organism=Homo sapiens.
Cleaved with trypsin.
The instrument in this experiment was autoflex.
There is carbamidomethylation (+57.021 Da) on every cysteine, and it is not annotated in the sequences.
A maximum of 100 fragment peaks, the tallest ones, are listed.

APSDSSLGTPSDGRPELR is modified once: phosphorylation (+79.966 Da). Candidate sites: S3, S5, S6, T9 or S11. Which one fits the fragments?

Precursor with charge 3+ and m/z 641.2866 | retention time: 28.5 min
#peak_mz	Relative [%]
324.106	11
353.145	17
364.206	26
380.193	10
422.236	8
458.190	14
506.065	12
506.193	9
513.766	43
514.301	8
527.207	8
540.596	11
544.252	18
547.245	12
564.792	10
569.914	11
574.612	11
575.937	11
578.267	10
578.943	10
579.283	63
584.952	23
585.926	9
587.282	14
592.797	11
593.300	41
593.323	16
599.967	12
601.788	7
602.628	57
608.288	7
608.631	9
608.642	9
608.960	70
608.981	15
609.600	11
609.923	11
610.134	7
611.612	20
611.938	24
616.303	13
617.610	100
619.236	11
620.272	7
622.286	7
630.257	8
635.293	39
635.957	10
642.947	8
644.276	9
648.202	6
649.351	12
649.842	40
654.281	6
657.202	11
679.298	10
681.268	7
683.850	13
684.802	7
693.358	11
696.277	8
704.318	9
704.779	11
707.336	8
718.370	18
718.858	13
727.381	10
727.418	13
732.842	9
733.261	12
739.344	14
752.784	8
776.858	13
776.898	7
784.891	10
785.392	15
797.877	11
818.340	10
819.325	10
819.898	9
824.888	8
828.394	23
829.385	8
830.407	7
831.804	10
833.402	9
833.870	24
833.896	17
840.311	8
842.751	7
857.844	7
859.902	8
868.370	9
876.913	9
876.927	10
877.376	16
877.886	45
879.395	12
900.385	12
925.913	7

Site = S6; peptide = APSDSS[+79.9663]LGTPSDGRPELR. S6 accounts for b5 at 458.190 and y13++ at 732.842, which S5 cannot do. Take b5 at 458.190, y13++ at 732.842 and y15++ at 833.870: this evidence fits S6 and not S3. y11++ at 592.797 and y12++ at 649.351 can be explained by S6 but not by T9.

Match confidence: 0.95
Peak labels:
353.145: b4-H2O
364.206: y6++
458.190: b5
513.766: y9++
514.301: y4
527.207: b6-H3PO4
592.797: y11++
608.631: parent-H3PO4+++
617.610: y17+++
635.293: parent-H2O+++
649.351: y12++
683.850: y13-H3PO4++
696.277: b14-NH3++
704.318: b15-H3PO4++
704.779: b14++
727.381: y14-H3PO4++
727.418: y6
732.842: y13++
784.891: y15-H3PO4++
785.392: y15-H3PO4++ 13C
828.394: y16-H3PO4++
833.870: y15++
868.370: y16-H2O++
876.927: y17-H3PO4++
877.376: y16++
925.913: y17++